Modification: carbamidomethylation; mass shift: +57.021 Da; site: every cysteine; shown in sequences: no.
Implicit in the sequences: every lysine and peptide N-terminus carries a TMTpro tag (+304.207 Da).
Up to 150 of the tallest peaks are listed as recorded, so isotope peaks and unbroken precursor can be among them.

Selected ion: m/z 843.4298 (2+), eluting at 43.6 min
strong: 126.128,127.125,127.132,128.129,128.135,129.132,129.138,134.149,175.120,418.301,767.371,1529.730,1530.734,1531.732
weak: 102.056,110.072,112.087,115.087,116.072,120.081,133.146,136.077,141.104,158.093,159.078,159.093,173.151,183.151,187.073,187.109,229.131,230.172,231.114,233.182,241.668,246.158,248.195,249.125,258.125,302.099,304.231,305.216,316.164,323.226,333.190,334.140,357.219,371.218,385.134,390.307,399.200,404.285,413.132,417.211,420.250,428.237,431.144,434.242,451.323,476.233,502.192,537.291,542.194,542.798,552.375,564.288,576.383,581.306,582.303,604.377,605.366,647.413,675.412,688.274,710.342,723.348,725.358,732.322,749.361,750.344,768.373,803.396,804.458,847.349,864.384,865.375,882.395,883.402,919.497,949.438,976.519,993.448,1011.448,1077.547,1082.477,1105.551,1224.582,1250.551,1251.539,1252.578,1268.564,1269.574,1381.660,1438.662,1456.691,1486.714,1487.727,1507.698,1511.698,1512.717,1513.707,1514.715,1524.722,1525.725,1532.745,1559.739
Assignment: LWAEDGEFTSAR (secure, 99%)
Modifications: only the fixed ones
Formula: C69[13C]7H113N17[15N]2O24
Theoretical neutral mass: 1684.8381 Da
Precursor mass error: +4.1 ppm
Explained intensity: 82%
Species: Mus musculus
Neutral mass: 1684.845 Da
Marked peaks: 175.120 is y1, 246.158 is y2, 333.190 is y3, 434.242 is y4, 581.306 is y5, 710.342 is y6, 767.371 is y7, 882.395 is y8, 1011.448 is y9, 1082.477 is y10, 1268.564 is y11, 418.301 is b1, 604.377 is b2, 675.412 is b3, 804.458 is b4, 919.497 is b5, 976.519 is b6, 1105.551 is b7, 158.093 is y1-NH3, 229.131 is y2-NH3, 316.164 is y3-NH3, 417.211 is y4-NH3, 564.288 is y5-NH3, 749.361 is y7-H2O, 750.344 is y7-NH3, 864.384 is y8-H2O, 865.375 is y8-NH3, 993.448 is y9-H2O, 1250.551 is y11-H2O, 1251.539 is y11-NH3, 390.307 is a1, 576.383 is a2, 647.413 is a3, 159.078 is int(SA), 187.073 is int(GE), 231.114 is int(FT-H2O), 249.125 is int(FT), 258.125 is int(WA), 302.099 is int(EDG), 334.140 is int(GEF), 431.144 is int(EDGE), 502.192 is int(WAED), 102.056 is Imm-E, 112.087 is Imm-R-NH3, 120.081 is Imm-F, 159.093 is Imm-W, 305.216 is intact tag, 126.128 is reporter ion, 127.125 is reporter ion, 127.132 is reporter ion, 128.129 is reporter ion, 128.135 is reporter ion, 129.132 is reporter ion, 129.138 is reporter ion, 133.146 is reporter ion, 134.149 is reporter ion, 768.373 is y7 isotope, 883.402 is y8 isotope, 1269.574 is y11 isotope

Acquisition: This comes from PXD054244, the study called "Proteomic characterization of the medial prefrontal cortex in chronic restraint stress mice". Material from Mus musculus was analysed. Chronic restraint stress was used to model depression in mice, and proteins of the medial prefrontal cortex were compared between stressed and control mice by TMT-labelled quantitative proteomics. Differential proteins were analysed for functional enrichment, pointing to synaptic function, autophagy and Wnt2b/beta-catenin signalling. The sample: material: medial prefrontal cortex. The protease here was trypsin. Acquired on Orbitrap Fusion Lumos.